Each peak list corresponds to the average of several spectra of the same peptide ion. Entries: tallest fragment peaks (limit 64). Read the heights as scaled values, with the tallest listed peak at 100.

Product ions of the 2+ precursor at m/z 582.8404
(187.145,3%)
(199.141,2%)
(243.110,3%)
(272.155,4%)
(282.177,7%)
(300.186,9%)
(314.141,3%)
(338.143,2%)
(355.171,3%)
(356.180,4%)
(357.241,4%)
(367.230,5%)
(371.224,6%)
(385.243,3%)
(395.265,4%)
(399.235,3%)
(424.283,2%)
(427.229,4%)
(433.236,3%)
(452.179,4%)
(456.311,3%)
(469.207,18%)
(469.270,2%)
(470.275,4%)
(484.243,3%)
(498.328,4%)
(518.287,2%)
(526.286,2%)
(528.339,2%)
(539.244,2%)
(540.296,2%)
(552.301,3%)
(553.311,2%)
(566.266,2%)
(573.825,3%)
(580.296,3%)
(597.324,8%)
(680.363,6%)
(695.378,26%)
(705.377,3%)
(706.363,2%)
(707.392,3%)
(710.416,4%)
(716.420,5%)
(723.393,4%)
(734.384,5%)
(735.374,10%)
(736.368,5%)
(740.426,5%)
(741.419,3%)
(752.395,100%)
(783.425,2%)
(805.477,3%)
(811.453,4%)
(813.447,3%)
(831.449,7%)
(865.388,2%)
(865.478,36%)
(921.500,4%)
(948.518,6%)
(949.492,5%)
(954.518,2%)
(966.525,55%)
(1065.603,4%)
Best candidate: VVTLGLLNQAH [0.99]
Mods: none
Calculated monoisotopic mass: 1163.6663 Da
Matched intensity: 71%
Residues whose order the peaks leave open: Q9-H11
Fragment ions: y3 (355.171), y4 (469.207), y6 (695.378), y7 (752.395), y8 (865.478), y8(2+) (433.236), y9 (966.525), y10 (1065.603), b2 (199.141), b3 (300.186), y3-NH3 (338.143), y4-NH3 (452.179), y7-NH3 (735.374), y9-H2O (948.518), y9-NH3 (949.492), b3-H2O (282.177), b4-H2O (395.265), precursor-H2O(2+) (573.825), int. NQ (243.110), int. TLG (272.155), int. NQA (314.141), int. VTLG (371.224), int. TLGL (385.243), int. LNQA (427.229), int. LLNQ (469.270), y7-NH3 iso1 (736.368)

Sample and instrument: Organism(s): Zea mays. Tandem mass spectra were obtained by CID.